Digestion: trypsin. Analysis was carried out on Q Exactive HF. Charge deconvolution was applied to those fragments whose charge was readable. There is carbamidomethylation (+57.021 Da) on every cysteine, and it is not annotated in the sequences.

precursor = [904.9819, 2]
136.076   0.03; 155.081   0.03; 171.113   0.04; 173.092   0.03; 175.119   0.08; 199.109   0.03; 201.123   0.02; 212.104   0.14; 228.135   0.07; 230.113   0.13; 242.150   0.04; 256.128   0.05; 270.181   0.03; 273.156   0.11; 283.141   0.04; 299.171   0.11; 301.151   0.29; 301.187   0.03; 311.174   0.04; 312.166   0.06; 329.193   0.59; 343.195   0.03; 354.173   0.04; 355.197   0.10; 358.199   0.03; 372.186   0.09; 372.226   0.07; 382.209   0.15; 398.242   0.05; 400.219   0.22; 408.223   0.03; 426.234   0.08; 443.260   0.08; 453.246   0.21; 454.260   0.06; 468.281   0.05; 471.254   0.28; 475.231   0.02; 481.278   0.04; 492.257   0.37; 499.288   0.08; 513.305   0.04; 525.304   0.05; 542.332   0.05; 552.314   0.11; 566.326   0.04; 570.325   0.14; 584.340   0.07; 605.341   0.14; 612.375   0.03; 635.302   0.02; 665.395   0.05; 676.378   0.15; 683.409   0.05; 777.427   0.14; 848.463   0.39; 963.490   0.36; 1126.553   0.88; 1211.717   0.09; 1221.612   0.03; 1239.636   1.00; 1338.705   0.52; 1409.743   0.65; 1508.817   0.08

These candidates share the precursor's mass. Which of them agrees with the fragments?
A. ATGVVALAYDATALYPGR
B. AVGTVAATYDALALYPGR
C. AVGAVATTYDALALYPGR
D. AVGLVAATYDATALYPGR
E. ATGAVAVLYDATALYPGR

Candidate E. b and y ions that find a matching peak: 14 for A, 10 for B, 11 for C, 12 for D and 20 for E.

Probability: 99%
Peak annotations:
1239.636	y11
1126.553	y10
1409.743	y13
329.193	y3
1338.705	y12
848.463	y8
492.257	y4
963.490	y9
301.151	b4
471.254	b6
400.219	b5
453.246	b6-18
676.378	y6
382.209	b5-18
212.104	b3-18
777.427	y7
605.341	y5
570.325	b7
230.113	b3
273.156	a4
552.314	b7-18
299.171	internal GAVA
1508.817	y14
443.260	a6
175.119	y1
372.226	a5
228.135	internal GAV
312.166	y3-17
542.332	a7
683.409	b8
665.395	b8-18
171.113	internal AV
283.141	b4-18
242.150	internal AVA
173.092	b2
270.181	internal VAV
136.076	immonium Y
155.081	b2-18
475.231	y4-17